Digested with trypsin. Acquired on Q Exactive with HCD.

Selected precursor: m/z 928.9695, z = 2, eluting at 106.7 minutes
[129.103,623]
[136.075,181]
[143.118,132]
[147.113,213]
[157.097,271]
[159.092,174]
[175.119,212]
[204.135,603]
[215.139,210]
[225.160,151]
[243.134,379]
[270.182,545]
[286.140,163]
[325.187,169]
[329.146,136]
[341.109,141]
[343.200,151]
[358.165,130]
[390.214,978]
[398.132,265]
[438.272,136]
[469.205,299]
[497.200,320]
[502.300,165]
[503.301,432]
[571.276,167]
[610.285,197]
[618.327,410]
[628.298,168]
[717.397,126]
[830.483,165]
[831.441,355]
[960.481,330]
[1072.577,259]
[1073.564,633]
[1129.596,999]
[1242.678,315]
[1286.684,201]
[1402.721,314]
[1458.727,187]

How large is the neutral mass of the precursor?
Result 1855.924 Da; calc: (m/z − 1.00728) × 2.

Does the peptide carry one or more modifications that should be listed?
Modified: yes (deamidation on N5).

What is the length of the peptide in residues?
18 residues.

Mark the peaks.
147.113 [y1 +K] | 204.135 [y2 +G] | 390.214 [y3 +W] | 503.301 [y4 +I] | 618.327 [y5 +D] | 717.397 [y6 +V] | 831.441 [y7 +N] | 960.481 [y8 +E] | 1073.564 [y9 +I] | 1286.684 [y12 +GGV] | 1458.727 [y14 +N[Deamidated]G] | 157.097 [b2 +GV] | 270.182 [b3 +I] | 571.276 [b6 +EN[Deamidated]G] | 628.298 [b7 +G] | 610.285 [b7-18] | 129.103 [a2] | 215.139 [internal IE-28] | 243.134 [internal IE] | 329.146 [internal NVD] | 159.092 [imm W]

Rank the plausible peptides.
GVIEN[Deamidated]GGGVIENVDIWGK
How sure: 98%

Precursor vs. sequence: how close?
The calculated value is m/z 928.9731, and the resulting error is -3.8 ppm.